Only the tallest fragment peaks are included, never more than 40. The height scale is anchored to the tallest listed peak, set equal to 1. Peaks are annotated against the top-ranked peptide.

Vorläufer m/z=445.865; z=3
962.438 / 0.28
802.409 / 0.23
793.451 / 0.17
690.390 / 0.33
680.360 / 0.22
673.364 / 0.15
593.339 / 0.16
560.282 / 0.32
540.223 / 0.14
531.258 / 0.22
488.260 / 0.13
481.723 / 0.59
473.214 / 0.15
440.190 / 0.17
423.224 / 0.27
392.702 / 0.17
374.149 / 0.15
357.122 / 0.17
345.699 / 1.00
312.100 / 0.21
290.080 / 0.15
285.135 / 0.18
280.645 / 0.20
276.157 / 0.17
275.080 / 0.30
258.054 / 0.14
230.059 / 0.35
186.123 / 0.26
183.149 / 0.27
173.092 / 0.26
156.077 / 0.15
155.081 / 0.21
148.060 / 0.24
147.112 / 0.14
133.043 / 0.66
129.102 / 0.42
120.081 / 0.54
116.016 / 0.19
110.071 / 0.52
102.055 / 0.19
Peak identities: 148.060 (y1 +E) | 276.157 (y2 +K) | 423.224 (y3 +F) | 560.282 (y4 +H) | 280.645 (y4^2+) | 673.364 (y5 +L) | 802.409 (y6 +E) | 962.438 (y7 +C(+57.02)) | 481.723 (y7^2+) | 531.258 (y8^2+ +V) | 275.080 (b2 +C(+57.02)N) | 374.149 (b3 +V) | 392.702 (y6-18^2+) | 473.214 (y7-17^2+) | 258.054 (b2-17) | 357.122 (b3-17) | 133.043 (a1) | 440.190 (prec-17^3+) | 285.135 (internal-HF) | 290.080 (internal-C(+57.02)E) | 540.223 (internal-C(+57.02)ELH) | 102.055 (imm(E)) | 110.071 (imm(H)) | 120.081 (imm(F))
Peptide candidates:
- C(+57.02)NVC(+57.02)ELHFKE (confidence 99%)
Modified residues: carbamidomethylation on C1 and carbamidomethylation on C4
Chemical formula: C56H86N16O18S2
Theoretical neutral mass: 1334.5747 Da
Bonds covered: 8 of 9
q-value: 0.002
Precursor neutral mass: 1334.573 Da

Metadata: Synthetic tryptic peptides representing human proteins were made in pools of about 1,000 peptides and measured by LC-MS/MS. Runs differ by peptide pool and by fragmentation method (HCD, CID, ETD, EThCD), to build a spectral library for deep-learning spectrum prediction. Experimental condition: run type: standard; material: synthetic tryptic peptide pool. The instrument was Orbitrap Fusion ETD, and the fragmentation method was HCD. Origin: chemical peptide synthesis.